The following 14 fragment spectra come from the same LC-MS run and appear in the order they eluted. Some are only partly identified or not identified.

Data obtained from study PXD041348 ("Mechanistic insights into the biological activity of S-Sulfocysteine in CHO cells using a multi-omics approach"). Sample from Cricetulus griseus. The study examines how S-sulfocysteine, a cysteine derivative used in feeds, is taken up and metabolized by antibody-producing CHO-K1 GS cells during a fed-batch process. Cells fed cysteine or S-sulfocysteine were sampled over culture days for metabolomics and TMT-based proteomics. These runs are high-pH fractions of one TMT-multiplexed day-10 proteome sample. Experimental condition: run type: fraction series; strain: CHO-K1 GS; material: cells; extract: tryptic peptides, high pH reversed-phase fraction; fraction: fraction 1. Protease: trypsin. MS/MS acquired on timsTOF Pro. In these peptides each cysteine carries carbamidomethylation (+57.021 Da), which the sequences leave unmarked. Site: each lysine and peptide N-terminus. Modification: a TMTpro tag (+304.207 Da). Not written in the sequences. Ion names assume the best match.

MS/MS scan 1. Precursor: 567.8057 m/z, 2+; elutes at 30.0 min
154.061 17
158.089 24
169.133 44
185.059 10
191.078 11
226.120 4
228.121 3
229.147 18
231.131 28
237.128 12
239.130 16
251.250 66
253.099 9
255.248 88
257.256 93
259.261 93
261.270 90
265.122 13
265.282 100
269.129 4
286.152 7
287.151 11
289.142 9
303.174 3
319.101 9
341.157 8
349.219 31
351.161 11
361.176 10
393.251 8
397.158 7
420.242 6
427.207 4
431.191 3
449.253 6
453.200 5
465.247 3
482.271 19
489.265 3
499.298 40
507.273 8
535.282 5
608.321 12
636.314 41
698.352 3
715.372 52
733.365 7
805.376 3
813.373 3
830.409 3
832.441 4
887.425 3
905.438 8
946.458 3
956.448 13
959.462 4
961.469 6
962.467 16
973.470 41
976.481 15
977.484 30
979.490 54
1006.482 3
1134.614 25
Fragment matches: y2-NH3+ 286.15 | y2+ 303.17 | b1+ 420.24 | y4-NH3+ 482.27 | b2-H2O+ 489.27 | y4+ 499.30 | b2+ 507.27 | a3+ 608.32 | b3+ 636.31 | y6-NH3+ 698.35 | y6+ 715.37 | b4+ 733.37 | b5+ 832.44
Best hit: DSEPVQR
How sure: high
Matched intensity: 16%
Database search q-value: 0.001
Order not fixed by the main ion series: Q6-R7

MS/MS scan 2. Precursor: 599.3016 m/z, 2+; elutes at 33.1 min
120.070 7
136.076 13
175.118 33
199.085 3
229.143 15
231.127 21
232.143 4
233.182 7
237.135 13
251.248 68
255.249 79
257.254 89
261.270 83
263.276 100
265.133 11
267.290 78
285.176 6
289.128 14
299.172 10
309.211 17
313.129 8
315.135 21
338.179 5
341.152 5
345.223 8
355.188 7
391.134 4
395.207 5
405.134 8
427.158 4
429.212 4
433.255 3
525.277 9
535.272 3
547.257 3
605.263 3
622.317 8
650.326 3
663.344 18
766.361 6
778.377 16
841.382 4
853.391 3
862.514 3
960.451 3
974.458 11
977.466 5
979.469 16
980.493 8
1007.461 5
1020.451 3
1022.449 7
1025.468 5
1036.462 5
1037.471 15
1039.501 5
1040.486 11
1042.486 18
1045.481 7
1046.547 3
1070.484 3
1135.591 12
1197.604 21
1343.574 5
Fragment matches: y1+ 175.12 | y2+ 232.14 | y3+ 345.22 | b2+ 535.27 | y7+ 663.34 | b5+ 766.36 | y8+ 778.38 | b6+ 853.39 | parent+ 1197.60
Best hit: DDSSGSIGR
How sure: moderate

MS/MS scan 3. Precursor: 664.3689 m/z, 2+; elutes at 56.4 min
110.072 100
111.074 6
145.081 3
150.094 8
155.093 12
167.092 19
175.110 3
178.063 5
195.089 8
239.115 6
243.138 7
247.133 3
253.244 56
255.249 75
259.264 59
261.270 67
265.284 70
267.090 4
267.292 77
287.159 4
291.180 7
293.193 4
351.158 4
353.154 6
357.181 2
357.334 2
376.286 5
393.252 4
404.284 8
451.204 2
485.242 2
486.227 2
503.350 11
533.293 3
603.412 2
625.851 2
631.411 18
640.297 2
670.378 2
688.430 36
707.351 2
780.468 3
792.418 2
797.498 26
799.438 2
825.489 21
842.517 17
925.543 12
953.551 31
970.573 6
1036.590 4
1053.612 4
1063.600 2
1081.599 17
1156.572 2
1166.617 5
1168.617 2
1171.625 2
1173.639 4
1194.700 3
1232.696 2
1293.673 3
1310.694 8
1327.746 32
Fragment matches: immonium H 110.07 | immonium H isotope 111.07 | y2+ 247.13 | y3-H2O+ 357.18 | a1+ 376.29 | b1+ 404.28 | internal QGHQ 451.20 | y4-H2O+ 485.24 | y4-NH3+ 486.23 | b2+ 503.35 | a3+ 603.41 | b3+ 631.41 | y5+ 640.30 | b4+ 688.43 | a5+ 797.50 | b5+ 825.49 | b6+ 953.55 | a7+ 1053.61 | b7-H2O+ 1063.60 | b7+ 1081.60 | b8+ 1194.70
Best hit: VVQGHQQLD
How sure: very high
Matched intensity: 33%
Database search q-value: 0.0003
Source protein: Ubiquitin-like modifier-activating enzyme 1 (Uba1, G3IBG3)
Order not fixed by the main ion series: none

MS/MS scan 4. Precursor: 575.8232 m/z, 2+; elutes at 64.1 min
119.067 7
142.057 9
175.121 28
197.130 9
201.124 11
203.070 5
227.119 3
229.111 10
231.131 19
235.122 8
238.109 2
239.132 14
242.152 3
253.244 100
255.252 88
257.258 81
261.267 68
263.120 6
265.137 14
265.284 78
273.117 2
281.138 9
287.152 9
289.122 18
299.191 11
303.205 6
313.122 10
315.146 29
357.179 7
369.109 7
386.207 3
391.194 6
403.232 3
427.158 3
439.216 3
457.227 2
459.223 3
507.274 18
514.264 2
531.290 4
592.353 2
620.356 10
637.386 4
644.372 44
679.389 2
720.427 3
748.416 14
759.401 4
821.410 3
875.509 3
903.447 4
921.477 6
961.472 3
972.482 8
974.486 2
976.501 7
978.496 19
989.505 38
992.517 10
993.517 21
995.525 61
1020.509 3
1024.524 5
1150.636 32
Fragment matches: y1+ 175.12 | y2-NH3+ 273.12 | y3-NH3+ 386.21 | y3+ 403.23 | b2+ 507.27 | y4-NH3+ 514.26 | y4+ 531.29 | b3+ 620.36 | y5+ 644.37 | a4+ 720.43 | b4+ 748.42 | y6+ 759.40 | parent+ 1150.64
Best hit: SDLQLDR
How sure: moderate

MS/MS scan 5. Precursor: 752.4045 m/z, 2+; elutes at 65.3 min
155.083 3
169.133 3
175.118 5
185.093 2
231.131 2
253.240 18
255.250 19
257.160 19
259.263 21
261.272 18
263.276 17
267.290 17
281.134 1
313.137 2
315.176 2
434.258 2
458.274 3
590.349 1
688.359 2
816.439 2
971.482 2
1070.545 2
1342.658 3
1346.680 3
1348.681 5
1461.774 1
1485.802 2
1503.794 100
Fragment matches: y1+ 175.12 | y2-NH3+ 257.16 | b1+ 434.26 | y4+ 458.27 | b3+ 590.35 | y6+ 688.36 | b5+ 816.44 | y9+ 971.48 | y10+ 1070.55 | parent+ 1503.79
Best hit: EVGPETESPVR
How sure: high
Matched intensity: 50%
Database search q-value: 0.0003
Source protein: peptidylprolyl isomerase (Fkbp11, A0A9J7FAH4)
Order not fixed by the main ion series: P4-E5, T6-E7, S8-V10

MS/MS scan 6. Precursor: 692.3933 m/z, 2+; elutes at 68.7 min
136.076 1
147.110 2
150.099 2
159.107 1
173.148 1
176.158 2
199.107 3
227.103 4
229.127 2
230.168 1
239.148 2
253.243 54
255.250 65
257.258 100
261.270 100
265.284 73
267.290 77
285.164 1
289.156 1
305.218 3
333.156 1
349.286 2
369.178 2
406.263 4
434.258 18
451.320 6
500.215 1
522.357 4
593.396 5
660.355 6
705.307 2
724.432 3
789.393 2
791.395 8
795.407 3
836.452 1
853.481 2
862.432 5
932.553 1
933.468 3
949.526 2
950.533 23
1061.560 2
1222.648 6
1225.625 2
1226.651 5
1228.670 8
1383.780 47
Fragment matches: a1+ 406.26 | b1+ 434.26 | y1+ 451.32 | y2+ 522.36 | y3+ 593.40 | b3+ 660.36 | y4+ 724.43 | b4+ 791.40 | y5-NH3+ 836.45 | y5+ 853.48 | b5+ 862.43 | b6+ 933.47 | y6+ 950.53 | parent+ 1383.78
Best hit: EPEMAAK
How sure: high
Matched intensity: 20%
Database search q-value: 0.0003
Order not fixed by the main ion series: none

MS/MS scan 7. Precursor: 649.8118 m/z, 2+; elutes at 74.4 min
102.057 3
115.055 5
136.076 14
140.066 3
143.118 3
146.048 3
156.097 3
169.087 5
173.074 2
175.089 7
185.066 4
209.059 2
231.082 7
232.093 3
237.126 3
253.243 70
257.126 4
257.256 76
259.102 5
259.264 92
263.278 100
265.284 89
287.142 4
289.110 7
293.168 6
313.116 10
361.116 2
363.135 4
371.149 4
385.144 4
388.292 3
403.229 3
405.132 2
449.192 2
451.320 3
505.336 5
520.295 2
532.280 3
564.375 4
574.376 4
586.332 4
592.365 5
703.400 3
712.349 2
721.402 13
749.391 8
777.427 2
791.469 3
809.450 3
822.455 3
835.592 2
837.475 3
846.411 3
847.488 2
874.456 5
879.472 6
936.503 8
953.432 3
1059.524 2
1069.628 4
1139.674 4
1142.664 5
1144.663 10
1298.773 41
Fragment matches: y3+ 232.09 | y4+ 363.14 | b2+ 505.34 | a3+ 564.38 | b3+ 592.37 | b4-H2O+ 703.40 | b4+ 721.40 | b5+ 822.46 | b6+ 879.47 | b7+ 936.50
Best hit: LSSETGGMGSS(-18.01)
How sure: very low
Other contenders: LSSETGGMGS(-18.01)S (very low)
These differ only in where the modification sits.

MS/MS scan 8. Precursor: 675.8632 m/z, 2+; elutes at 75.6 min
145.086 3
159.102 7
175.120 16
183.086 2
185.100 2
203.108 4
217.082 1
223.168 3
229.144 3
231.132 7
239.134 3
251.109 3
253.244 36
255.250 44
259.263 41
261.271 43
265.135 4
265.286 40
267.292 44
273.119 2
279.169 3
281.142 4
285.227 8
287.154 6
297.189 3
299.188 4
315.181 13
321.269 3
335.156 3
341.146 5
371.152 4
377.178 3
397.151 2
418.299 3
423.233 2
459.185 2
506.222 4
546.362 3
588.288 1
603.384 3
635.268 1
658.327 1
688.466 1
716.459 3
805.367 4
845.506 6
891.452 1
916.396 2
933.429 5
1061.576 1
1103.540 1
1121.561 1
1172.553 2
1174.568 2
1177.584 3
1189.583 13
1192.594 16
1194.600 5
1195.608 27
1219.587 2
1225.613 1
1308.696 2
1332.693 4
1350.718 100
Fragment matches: y1+ 175.12 | y2-NH3+ 273.12 | b1+ 418.30 | y4+ 506.22 | b2+ 546.36 | b3+ 603.38 | y5+ 635.27 | a4+ 688.47 | b4+ 716.46 | y7+ 805.37 | b5+ 845.51 | y8-NH3+ 916.40 | y8+ 933.43 | b7+ 1061.58 | parent+ 1350.72
Best hit: LQGLESEDR
How sure: high
Matched intensity: 26%
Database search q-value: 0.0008
Source protein: thioredoxin-dependent peroxiredoxin (Prdx4, A0A9J7GJH0)
Order not fixed by the main ion series: S6-E7

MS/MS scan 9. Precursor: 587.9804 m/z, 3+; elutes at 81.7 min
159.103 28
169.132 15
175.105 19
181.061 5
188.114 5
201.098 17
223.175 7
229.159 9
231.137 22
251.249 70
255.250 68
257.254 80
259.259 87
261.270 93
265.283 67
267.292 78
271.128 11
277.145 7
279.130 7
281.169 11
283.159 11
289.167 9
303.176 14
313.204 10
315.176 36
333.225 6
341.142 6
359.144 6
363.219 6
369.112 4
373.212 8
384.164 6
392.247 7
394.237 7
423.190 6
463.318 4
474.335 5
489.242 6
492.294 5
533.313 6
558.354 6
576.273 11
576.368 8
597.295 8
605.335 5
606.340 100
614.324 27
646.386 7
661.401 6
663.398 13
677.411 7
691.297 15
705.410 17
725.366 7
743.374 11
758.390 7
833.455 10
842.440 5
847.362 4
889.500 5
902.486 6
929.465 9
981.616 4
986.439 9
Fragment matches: y2+ 303.18 | b1+ 392.25 | a2+ 463.32 | y5-NH3+ 597.30 | b3+ 606.34 | y5+ 614.32 | a4+ 677.41 | b4+ 705.41 | y6-H2O+ 725.37 | y6+ 743.37 | b5+ 833.46 | y7+ 842.44 | b6-H2O+ 902.49 | y8+ 929.47
Best hit: SVDVQSVEPVDQR
How sure: very high
Matched intensity: 20%
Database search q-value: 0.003
Order not fixed by the main ion series: V2-D3, P9-D11, Q12-R13

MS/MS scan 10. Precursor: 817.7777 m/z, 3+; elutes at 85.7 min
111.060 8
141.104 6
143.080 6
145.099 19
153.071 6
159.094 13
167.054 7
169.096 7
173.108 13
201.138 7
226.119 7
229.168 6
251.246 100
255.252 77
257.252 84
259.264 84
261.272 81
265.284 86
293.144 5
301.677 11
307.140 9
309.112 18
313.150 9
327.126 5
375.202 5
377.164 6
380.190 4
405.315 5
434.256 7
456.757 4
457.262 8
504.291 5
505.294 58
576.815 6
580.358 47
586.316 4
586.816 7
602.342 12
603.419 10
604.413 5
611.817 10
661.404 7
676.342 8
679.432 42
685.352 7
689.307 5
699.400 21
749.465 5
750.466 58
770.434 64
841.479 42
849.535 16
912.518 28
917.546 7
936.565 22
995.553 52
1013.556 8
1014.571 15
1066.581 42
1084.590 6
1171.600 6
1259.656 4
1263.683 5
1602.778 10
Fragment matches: b1+ 434.26 | b2+ 505.29 | y2+ 580.36 | b3+ 602.34 | y3+ 679.43 | b4+ 699.40 | y4+ 750.47 | b5+ 770.43 | b6+ 841.48 | y5+ 849.54 | b7+ 912.52 | y6+ 936.57 | b8-H2O+ 995.55 | b8+ 1013.56 | b9-H2O+ 1066.58 | b9+ 1084.59 | y9-NH3+ 1263.68 | b14+ 1602.78
Best hit: EAPPAAATASSEQSVAVKE
How sure: very high
Matched intensity: 40%
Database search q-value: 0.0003
Order not fixed by the main ion series: S10-Q13, K18-E19

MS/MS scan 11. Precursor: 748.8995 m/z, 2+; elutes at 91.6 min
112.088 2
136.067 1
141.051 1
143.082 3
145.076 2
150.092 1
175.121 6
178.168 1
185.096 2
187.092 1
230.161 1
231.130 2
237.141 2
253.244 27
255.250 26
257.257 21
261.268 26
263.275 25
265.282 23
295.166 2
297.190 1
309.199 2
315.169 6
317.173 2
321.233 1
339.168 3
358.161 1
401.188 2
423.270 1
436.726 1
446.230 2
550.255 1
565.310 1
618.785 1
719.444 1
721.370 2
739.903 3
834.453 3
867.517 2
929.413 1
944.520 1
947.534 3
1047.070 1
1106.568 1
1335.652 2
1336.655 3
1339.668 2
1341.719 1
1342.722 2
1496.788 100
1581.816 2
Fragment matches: immonium R-NH3 112.09 | y1+ 175.12 | y4+ 550.26 | b4+ 721.37 | parent-H2O++ 739.90 | b5+ 834.45 | b6+ 947.53 | parent+ 1496.79
Best hit: SAEELIYPDR
How sure: low

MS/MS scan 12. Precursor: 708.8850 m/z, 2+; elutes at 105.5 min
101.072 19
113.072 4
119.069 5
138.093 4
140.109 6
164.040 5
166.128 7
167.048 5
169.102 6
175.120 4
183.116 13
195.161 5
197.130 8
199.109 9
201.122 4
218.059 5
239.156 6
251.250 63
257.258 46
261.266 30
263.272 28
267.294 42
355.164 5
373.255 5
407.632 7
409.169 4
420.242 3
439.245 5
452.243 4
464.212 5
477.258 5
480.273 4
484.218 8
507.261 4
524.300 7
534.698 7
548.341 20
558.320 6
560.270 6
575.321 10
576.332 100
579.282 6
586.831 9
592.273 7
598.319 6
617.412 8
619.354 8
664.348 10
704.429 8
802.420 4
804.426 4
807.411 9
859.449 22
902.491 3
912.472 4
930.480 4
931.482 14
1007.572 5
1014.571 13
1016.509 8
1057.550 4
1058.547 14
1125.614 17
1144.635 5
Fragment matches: immonium Q 101.07 | b1+ 420.24 | b2+ 477.26 | a3+ 548.34 | y5+ 558.32 | b3+ 576.33 | y6-NH3+ 598.32 | b5+ 802.42 | b6+ 859.45 | a7+ 902.49 | b7-H2O+ 912.47 | b7+ 930.48 | b8+ 1058.55
Best hit: DGVPEGAQLQV
How sure: very high
Matched intensity: 29%
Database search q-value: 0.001
Order not fixed by the main ion series: P4-E5, L9-V11

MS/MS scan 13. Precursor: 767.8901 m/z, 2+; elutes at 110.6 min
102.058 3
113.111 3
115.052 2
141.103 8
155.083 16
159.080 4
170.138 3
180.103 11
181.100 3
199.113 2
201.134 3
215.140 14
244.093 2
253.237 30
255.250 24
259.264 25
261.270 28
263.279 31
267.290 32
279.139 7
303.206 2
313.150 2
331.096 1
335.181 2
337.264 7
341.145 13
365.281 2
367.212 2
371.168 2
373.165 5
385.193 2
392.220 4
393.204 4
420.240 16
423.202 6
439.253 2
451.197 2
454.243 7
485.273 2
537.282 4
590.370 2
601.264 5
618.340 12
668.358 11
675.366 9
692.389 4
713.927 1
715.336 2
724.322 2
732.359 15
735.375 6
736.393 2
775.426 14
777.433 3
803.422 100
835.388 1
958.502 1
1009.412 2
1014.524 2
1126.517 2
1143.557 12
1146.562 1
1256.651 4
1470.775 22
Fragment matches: y2-CH4SO+ 215.14 | internal GGE 244.09 | y2+ 279.14 | internal PGGE 341.15 | y3+ 392.22 | b1+ 420.24 | internal PGGELM(+15.99) 601.26 | b3+ 618.34 | y7-CH4SO+ 668.36 | b4+ 675.37 | y7+ 732.36 | a5+ 775.43 | b5+ 803.42 | b8+ 1014.52 | b9-NH3+ 1126.52 | b9+ 1143.56 | b10+ 1256.65
Best hit: DPTGQPGGELM(+15.99)L
How sure: very high
Matched intensity: 42%
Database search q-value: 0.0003
Source protein: Cathepsin D (Ctsd, G3I4W7)
Order not fixed by the main ion series: P2-T3, P6-G8, M11-L12

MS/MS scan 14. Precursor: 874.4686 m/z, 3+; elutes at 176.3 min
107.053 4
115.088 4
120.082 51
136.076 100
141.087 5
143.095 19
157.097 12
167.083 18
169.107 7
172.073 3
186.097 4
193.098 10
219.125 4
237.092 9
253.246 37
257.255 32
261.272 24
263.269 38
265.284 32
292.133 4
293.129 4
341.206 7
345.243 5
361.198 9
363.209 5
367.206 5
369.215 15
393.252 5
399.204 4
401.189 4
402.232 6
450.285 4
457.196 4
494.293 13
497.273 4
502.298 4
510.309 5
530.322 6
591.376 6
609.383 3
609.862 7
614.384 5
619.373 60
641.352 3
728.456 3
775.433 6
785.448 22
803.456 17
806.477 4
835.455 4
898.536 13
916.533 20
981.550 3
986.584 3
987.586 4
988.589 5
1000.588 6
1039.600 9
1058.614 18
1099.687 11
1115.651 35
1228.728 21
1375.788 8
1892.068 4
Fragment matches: immonium F 120.08 | immonium Y 136.08 | internal PSLA 369.22 | internal PSLAAG 497.27 | b3-H2O+ 502.30 | a4+ 591.38 | b4+ 619.37 | b6-H2O+ 785.45 | b6+ 803.46 | b7-H2O+ 898.54 | b7+ 916.53 | b8+ 987.59 | b8+ isotope 988.59 | b9+ 1058.61 | b10+ 1115.65 | b11+ 1228.73 | b12+ 1375.79
Best hit: AGSVPSLAAGLFFGSLAGYGAYQL
How sure: high
Matched intensity: 49%
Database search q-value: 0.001
Order not fixed by the main ion series: A1-V4, P5-S6, F13-L24